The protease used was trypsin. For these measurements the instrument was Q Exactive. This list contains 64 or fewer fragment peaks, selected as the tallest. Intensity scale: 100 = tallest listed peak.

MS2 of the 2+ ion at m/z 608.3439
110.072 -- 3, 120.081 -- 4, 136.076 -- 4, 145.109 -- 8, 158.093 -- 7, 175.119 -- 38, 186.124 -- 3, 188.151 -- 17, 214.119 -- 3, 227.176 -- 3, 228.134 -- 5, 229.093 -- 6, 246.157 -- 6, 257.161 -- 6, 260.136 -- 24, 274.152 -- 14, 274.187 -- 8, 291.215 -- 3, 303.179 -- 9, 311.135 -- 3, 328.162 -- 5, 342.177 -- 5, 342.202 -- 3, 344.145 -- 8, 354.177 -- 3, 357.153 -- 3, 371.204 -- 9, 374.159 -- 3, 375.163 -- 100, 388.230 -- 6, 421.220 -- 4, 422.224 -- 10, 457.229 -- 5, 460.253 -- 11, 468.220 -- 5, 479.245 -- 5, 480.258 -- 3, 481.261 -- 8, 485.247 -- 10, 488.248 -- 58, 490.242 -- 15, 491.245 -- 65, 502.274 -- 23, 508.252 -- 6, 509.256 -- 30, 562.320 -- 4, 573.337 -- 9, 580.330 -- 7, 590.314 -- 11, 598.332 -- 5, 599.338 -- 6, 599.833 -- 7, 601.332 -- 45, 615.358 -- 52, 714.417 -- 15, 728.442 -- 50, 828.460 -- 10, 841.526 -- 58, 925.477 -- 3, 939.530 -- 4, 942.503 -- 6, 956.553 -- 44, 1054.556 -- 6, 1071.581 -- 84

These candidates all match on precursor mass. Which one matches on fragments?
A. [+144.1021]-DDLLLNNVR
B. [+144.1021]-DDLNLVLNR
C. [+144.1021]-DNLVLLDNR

A, [+144.1021]-DDLLLNNVR. Compare the matched b and y ions: 15 for A, 7 for B and 3 for C.

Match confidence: 0.99
Fragment assignments: y1 (175.119); y2 (274.187); y3 (388.230); y4 (502.274); y5 (615.358); y6 (728.442); y7 (841.526); y8 (956.553); b1 (260.136); b2 (375.163); b3 (488.248); b4 (601.332); b5 (714.417); b6 (828.460); b7 (942.503); y1-NH3 (158.093); y2-NH3 (257.161); y3-NH3 (371.204); y4-NH3 (485.247); y5-NH3 (598.332); y8-NH3 (939.530); b2-H2O (357.153); b7-NH3 (925.477); a3 (460.253); a4 (573.337); p-H2O++ (599.338); p-NH3++ (599.833); internal-NV-CO (186.124); internal-NV (214.119); internal-LL (227.176); internal-LN (228.134); internal-NN (229.093); internal-NNV (328.162); internal-LNN (342.177); internal-DLL (342.202); whole tag (145.109)